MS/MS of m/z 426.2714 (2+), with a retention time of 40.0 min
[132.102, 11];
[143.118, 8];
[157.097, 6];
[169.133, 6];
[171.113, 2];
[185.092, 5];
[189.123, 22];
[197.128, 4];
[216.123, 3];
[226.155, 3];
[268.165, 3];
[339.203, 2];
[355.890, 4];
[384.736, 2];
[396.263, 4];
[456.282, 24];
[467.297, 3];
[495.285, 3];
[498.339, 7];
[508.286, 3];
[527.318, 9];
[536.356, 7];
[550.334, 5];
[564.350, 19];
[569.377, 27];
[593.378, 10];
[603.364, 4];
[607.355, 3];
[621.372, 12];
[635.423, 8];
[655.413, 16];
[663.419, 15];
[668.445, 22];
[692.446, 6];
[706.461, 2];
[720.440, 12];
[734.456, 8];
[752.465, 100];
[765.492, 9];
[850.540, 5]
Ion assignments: 132.102 is y1 +L, 189.123 is y2 +G, 456.282 is y5 +PGL, 527.318 is y6 +A, 655.413 is y7 +K, 752.465 is y8 +P, 197.128 is b2 +VP, 396.263 is b4 +KA, 550.334 is b6 +PG, 663.419 is b7 +L, 720.440 is b8 +G, 171.113 is y2-H2O, 169.133 is a2, 635.423 is a7, 692.446 is a8, 226.155 is internal-PK, 268.165 is internal-PGL, 339.203 is internal-APGL, 564.350 is internal-PKAPGL
Best match: VPKAPGLGL, very high
PTMs: none
Elemental formula: C40H70N10O10
Theoretical neutral mass: 850.5276 Da
Error: +0.7 ppm
Share of listed intensity explained: 64%
Backbone bonds with an ion: 7 of 8
Measured neutral mass: 850.528 Da
Residues the ladder does not order: P5-G6

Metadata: Sample organism: Homo sapiens. Experimental condition: strain: C1R.B*07:02; material: B-lymphoblastoid cells; genotype: transfected with HLA-B*07:02; treatment: uninfected; extract: HLA class I peptides immunopurified with W6/32 antibody; fraction: pool 7. The peptides were analyzed without enzymatic digestion. Data acquired on Q Exactive.